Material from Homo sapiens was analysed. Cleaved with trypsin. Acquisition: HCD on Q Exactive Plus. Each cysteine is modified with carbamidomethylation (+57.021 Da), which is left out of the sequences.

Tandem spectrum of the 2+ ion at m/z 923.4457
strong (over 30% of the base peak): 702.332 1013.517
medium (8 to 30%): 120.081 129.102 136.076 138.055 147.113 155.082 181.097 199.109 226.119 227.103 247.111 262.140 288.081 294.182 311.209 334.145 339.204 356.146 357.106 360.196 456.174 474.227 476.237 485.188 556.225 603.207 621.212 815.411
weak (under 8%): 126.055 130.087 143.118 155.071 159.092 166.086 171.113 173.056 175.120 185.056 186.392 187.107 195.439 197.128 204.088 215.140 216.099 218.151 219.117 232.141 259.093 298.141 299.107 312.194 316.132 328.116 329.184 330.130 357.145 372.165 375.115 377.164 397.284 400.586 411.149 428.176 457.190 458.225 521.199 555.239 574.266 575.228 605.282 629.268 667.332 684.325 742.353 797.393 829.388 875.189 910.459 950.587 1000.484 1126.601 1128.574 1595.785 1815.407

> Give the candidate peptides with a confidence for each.
DGDSVM(+15.99)VLPTIPEEEAK - 99%

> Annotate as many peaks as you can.
129.102,y1-H2O
130.087,y1-NH3
147.113,y1
173.056,b2
218.151,y2
288.081,b3
294.182,internal LPT-H2O
312.194,internal LPT
316.132,internal SVM(+15.99)-H2O
329.184,y3-H2O
330.130,internal EEA
334.145,internal SVM(+15.99)
356.146,internal PEE
357.106,b4-H2O
360.196,internal M(+15.99)VL
375.115,b4
456.174,b5-H2O
458.225,y4-H2O
476.237,y4
485.188,internal PEEE
556.225,internal PEEEA
603.207,b6-H2O
605.282,y5
667.332,internal PTIPEE
684.325,y6-H2O
702.332,y6
815.411,y7
1013.517,y9
1126.601,y10

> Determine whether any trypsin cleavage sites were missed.
It has none.

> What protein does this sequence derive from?
Peroxiredoxin-6 (PRDX6, P30041), residues 183 to 199.

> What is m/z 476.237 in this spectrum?
You are looking at y4 at m/z 476.237, which corresponds to the last 4 residues (EEAK), charge 1+.

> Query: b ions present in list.
b2, b3 and b4.